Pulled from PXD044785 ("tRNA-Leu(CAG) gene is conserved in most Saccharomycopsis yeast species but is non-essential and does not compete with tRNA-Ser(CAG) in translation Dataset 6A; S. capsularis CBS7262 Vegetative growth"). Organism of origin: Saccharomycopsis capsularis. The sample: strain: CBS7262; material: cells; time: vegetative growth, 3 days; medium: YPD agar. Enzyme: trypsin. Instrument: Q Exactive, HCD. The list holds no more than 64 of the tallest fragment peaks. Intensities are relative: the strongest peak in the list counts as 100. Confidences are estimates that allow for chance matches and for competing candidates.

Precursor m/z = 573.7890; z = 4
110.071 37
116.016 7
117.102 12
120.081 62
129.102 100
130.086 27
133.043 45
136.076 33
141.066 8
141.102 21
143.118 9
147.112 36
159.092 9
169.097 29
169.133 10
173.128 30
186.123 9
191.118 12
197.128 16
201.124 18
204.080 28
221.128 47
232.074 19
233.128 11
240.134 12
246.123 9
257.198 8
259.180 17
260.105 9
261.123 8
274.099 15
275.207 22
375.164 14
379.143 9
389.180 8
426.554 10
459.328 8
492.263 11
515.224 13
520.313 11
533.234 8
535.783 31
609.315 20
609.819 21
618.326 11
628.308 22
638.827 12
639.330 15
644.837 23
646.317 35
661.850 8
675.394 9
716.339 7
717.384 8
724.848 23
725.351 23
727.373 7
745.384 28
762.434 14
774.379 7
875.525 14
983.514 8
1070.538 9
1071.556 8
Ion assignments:
* 147.112 = y1
* 275.207 = y2
* 459.328 = y4
* 983.514 = y9
* 492.263 = y9^2+
* 535.783 = y10^2+
* 609.315 = y11^2+
* 644.837 = y12^2+
* 724.848 = y13^2+
* 774.379 = y14^2+
* 169.097 = b2
* 389.180 = b4
* 533.234 = b6
* 646.317 = b7
* 745.384 = b8
* 129.102 = y1-H2O
* 130.086 = y1-NH3
* 257.198 = y2-H2O
* 716.339 = y13-NH3^2+
* 515.224 = b6-H2O
* 628.308 = b7-H2O
* 727.373 = b8-H2O
* 141.102 = a2
* 618.326 = a7
* 173.128 = internal-SL-CO
* 201.124 = internal-SL
* 204.080 = internal-C[Carbamidomethyl]A-CO
* 232.074 = internal-C[Carbamidomethyl]A
* 233.128 = internal-PY-CO
* 260.105 = internal-VC[Carbamidomethyl]
* 261.123 = internal-PY
* 375.164 = internal-PYGG
* 379.143 = internal-C[Carbamidomethyl]AF
* 110.071 = immonium H
* 120.081 = immonium F
* 133.043 = immonium C(cam)
* 136.076 = immonium Y
* 609.819 = y11^2+ iso1
* 725.351 = y13^2+ iso1
Plausible peptides:
1. APYGGSLVVC[Carbamidomethyl]AFSGSHQDAIKK	very high, 99%
Mods: carbamidomethylation on C10
Mass error: -4.3 ppm
Cleavages seen: 13 of 21
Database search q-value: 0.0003
Source protein: 2-isopropylmalate synthase (DASC09_004410, A0AAV5QEN4)
Neutral mass: 2291.127 Da
Residues whose order the peaks leave open: A1-P2, Y3-G4, G5-S6, G14-D18, A19-I20